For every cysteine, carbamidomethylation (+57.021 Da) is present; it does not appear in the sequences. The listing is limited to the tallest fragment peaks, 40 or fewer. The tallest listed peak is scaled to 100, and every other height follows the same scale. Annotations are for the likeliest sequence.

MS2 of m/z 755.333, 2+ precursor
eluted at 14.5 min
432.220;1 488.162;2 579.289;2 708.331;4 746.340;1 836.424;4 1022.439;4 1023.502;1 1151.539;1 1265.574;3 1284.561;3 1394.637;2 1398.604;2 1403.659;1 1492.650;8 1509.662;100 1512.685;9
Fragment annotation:
- 432.220: y3
- 579.289: y4
- 708.331: y5
- 836.424: y6
- 1151.539: y8
- 1394.637: y10
- 488.162: b4
- 1509.662: parent
Likeliest peptide: DENEWKEFEQR [fairly confident]
Calculated monoisotopic mass: 1508.6532 Da | Matched intensity: 78% | Cleavages seen: 7 of 10 | Source protein: Protein CDV3 (Cdv3, Q4VAA2) | Order taken from the database: E2-N3, E9-R11

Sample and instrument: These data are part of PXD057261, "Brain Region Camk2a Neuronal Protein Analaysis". The sample was taken from Mus musculus. Experimental condition: extract: BONCAT-labelled protein enrichment (DBCO beads). Protein digestion was performed with trypsin. MS/MS acquired on timsTOF Pro.